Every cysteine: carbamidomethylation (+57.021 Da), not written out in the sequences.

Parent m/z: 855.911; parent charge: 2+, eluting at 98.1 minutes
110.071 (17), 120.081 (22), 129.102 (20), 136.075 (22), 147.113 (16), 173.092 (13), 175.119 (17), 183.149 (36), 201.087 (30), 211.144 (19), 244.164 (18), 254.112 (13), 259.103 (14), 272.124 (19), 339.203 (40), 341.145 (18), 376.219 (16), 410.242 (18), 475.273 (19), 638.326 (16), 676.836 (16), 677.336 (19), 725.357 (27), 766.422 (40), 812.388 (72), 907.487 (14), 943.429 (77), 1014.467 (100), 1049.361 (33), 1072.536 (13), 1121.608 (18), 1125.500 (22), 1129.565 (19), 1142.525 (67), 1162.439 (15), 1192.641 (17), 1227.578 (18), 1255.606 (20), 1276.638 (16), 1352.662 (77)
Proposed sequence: EAASPLQAMSSYTAAGR
Estimated confidence: 99%
Alternative assignments: n/a
Explained intensity: 69%
Backbone bonds with an ion: 11 of 16
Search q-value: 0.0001
From protein: Neurolysin, mitochondrial (Nln, Q91YP2)
Protein positions: 29-45
Assigned peaks: {"175.119": "y1+", "638.326": "y6+", "725.357": "y7+", "812.388": "y8+", "943.429": "y9+", "1014.467": "y10+", "1142.525": "y11+", "1255.606": "y12+", "1352.662": "y13+", "676.836": "y13++", "201.087": "b2+", "272.124": "b3+", "1125.500": "y11-NH3+", "254.112": "b3-H2O+", "341.145": "b4-H2O+", "173.092": "a2+", "183.149": "internal PL-CO", "211.144": "internal PL", "339.203": "internal PLQ", "410.242": "internal PLQA", "136.075": "Imm-Y", "677.336": "y13++ isotope"}

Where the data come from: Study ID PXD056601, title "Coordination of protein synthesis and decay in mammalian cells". This sample is of Mus musculus origin. The sample was digested using trypsin. The mass spectrometer used was Orbitrap Exploris 480, with HCD as the fragmentation method.